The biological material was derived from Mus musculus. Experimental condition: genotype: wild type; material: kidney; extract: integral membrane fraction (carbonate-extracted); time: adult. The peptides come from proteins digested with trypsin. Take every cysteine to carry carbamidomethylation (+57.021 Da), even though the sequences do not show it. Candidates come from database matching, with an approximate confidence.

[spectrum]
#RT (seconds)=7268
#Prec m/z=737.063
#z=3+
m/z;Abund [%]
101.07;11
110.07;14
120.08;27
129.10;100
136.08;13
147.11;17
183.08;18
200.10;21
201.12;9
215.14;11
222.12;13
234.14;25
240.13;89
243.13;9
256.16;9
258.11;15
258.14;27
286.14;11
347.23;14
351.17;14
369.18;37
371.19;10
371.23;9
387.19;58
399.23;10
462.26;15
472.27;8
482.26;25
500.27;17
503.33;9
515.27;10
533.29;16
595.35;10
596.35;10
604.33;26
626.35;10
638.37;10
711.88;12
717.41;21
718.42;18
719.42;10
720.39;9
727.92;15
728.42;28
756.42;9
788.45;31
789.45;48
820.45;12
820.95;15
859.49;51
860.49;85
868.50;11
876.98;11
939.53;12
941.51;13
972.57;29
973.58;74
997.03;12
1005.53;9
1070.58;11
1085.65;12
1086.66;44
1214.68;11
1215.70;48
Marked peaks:
y1	147.11
y4	503.33
y7	868.50
y8	939.53
y9	1070.58
y12^2	720.39
y14^2	820.45
y15^2	876.98
y16^2	941.51
y17^2	1005.53
b2	200.10
y1-18	129.10
y12-17^2	711.88
y17-17^2	997.03
b2-17	183.08
Imm-Q	101.07
Imm-H	110.07
y14^2 iso1	820.95
Interpretation: AQQEITVQQLMAHLDSIRK
Reliability: strong
Chemical formula: C94H161N29O30S
Monoisotopic mass: 2208.1685 Da
Intensity explained: 22%
Bond coverage: 10 of 18
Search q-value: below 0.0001
From protein: Coiled-coil domain-containing protein 90B, mitochondrial (Ccdc90b, Q8C3X2)
Measured neutral mass: 2208.167 Da
Order not shown by the fragments: A1-Q2, T6-V7, Q8-L10, H13-D15, S16-R18
Probable second peptide in the scan: EKEILAAIAADLSK, 2+, precursor 736.42. Ions: y2 234.14, b2 258.14, y3 347.23, b3 387.19, y4 462.26, b4 500.27, y5 533.29, y6 604.33, y7 717.41, y8 788.45, y9 859.49, y10 972.57, y11 1085.65